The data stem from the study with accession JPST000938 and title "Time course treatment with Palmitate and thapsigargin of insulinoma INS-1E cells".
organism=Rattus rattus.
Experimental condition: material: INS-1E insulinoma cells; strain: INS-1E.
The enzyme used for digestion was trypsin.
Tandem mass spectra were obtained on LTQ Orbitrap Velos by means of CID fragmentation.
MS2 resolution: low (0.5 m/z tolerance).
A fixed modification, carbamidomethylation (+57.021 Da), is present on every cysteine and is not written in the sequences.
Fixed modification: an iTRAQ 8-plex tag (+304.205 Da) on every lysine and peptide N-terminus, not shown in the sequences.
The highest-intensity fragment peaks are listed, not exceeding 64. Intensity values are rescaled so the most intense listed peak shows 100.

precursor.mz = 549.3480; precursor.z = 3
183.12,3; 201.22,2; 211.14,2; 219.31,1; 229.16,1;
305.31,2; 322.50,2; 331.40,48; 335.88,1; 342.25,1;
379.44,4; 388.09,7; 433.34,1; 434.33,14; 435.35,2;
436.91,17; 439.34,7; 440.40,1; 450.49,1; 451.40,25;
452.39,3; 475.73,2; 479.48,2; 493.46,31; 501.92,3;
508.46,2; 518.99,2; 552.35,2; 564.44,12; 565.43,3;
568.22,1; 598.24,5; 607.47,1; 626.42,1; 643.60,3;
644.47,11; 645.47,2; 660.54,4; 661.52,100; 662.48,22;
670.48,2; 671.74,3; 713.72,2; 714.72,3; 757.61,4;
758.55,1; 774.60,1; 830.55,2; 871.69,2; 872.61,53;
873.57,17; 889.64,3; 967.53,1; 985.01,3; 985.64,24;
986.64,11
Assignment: EPILDLPLK
Estimated probability: 0.99
PTMs: only the fixed ones | Theoretical neutral mass: 1645.0276 Da | Cleavages seen: 7 of 8 | Protein match: Type II inositol 1,4,5-trisphosphate 5-phosphatase (Inpp5b, D4A2N2) | Residues: 799-807 | Order not shown by the fragments: P2-I3
Annotation: y3 = 661.52, b5 = 872.61, y3^2 = 331.40, b6^2 = 493.46, y1 = 451.40, b6 = 985.64, y3 13C = 662.48, b5 13C = 873.57, b1 = 434.33, y2 = 564.44, b3 = 644.47, b6 13C = 986.64, y4^2 = 388.09, y1 13C = 452.39, y3-H2O = 643.60, y6^2 = 501.92, y2 13C = 565.43, y5 = 889.64, y5-H2O = 871.69, b3 13C = 645.47, b1 13C = 435.35, y4 = 774.60